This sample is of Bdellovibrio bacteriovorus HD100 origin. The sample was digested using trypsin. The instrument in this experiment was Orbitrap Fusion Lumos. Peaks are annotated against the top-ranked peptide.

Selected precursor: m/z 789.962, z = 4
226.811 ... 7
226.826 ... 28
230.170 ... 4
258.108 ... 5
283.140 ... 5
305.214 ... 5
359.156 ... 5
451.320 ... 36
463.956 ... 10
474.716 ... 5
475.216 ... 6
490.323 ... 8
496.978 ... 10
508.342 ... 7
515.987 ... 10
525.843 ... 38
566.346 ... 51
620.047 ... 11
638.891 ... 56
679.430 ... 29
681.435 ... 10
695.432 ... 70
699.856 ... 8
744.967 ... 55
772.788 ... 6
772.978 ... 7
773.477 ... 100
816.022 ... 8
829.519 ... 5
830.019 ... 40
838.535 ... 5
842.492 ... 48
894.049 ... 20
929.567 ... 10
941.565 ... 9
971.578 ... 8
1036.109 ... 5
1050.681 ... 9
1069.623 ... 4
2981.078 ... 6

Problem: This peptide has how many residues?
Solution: 20 residues.

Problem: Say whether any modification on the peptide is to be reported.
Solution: Yes, it carries a TMTpro tag on the N-terminus, a TMTpro tag on K2 and a TMTpro tag on K20.

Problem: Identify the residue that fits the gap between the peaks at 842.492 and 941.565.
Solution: Here the gap is 99.073, a match for valine (V) with its residue mass of 99.068.

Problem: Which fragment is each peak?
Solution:
451.32 y1
566.35 y2
679.43 y3
842.49 y4
941.57 y5
1069.62 y6
490.32 b3(2+)
1050.68 b4
525.84 b4(2+)
638.89 b6(2+)
695.43 b7(2+)
744.97 b8(2+)
773.48 b9(2+)
830.02 b10(2+)
894.05 b11(2+)
929.57 b12(2+)
971.58 b13-NH3(2+)
258.11 internal-EQ
359.16 internal-TEQ
305.21 whole tag

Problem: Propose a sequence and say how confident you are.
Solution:
  (+304.21)-EK(+304.21)IAPEIVGLQATEQVYIDK(+304.21) (0.99)

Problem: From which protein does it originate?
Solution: Enolase (eno, Q6MPQ2), residues 73 to 92.

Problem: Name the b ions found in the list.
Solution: b3, b4, b6, b7, b8, b9, b10, b11 and b12.